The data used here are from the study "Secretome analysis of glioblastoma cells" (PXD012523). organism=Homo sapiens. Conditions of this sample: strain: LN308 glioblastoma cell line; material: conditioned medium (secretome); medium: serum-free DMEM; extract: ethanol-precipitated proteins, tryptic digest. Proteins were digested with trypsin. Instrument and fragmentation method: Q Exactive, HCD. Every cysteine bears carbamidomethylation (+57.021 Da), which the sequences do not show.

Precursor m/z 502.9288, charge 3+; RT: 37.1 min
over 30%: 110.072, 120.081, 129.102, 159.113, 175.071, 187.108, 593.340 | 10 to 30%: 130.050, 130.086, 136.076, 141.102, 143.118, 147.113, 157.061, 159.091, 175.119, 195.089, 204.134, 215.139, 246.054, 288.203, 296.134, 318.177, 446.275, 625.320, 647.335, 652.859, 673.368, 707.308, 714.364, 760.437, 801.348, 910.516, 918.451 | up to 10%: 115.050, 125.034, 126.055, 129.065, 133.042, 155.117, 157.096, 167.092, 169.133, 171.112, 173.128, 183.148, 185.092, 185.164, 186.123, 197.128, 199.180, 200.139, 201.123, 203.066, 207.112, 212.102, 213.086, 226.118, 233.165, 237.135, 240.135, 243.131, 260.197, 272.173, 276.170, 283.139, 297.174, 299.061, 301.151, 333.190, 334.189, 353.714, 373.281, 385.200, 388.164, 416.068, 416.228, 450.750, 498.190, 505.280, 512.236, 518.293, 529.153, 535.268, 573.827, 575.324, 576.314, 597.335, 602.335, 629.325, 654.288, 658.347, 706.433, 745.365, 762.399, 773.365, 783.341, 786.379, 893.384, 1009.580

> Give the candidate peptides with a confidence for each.
1. DSTGHVGFIFKNGK	99%

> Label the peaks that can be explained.
m/z 110.072: Imm-H
m/z 120.081: Imm-F
m/z 129.102: y1-H2O
m/z 130.086: y1-NH3
m/z 147.113: y1
m/z 175.071: a2
m/z 186.123: y2-H2O
m/z 187.108: y2-NH3
m/z 203.066: b2
m/z 204.134: y2
m/z 296.134: internal TGH
m/z 297.174: y5(2+)
m/z 301.151: y3-NH3
m/z 318.177: y3
m/z 353.714: y6(2+)
m/z 446.275: y4
m/z 498.190: b5
m/z 573.827: y10(2+)
m/z 576.314: y5-NH3
m/z 593.340: y5
m/z 602.335: y11(2+)
m/z 652.859: y12(2+)
m/z 654.288: b7
m/z 706.433: y6
m/z 783.341: b8-H2O
m/z 801.348: b8
m/z 910.516: y8
m/z 1009.580: y9

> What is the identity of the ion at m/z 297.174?
The peak at m/z 297.174 is y5(2+): the last 5 residues (FKNGK), charge 2+.